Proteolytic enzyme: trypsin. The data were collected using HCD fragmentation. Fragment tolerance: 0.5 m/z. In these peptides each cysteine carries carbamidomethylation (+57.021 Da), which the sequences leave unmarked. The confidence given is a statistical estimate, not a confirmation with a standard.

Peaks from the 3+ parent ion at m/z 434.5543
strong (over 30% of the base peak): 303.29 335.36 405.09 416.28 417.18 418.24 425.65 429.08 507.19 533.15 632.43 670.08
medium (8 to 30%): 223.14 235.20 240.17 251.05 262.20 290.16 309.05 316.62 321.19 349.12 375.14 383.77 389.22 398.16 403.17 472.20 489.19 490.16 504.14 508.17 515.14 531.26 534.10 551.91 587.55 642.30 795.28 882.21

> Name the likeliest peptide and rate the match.
1. KAGYSYVDDRK, 99%

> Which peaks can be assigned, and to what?
533.15 (y4), 632.43 (y5), 418.24 (y3), 507.19 (b5), 303.29 (y2), 587.55 (y10++), 551.91 (y9++), 534.10 (y4 13C), 316.62 (y5++), 489.19 (b5-H2O), 403.17 (b4-NH3), 795.28 (y6), 508.17 (b5 13C), 398.16 (y6++), 882.21 (y7), 240.17 (b3-NH3)

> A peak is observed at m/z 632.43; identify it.
Identity of m/z 632.43: y5 - the last 5 residues (VDDRK), charge 1+.

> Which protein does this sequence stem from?
Alkaline phosphatase 3 (phoB, P19405), residues 210 to 220.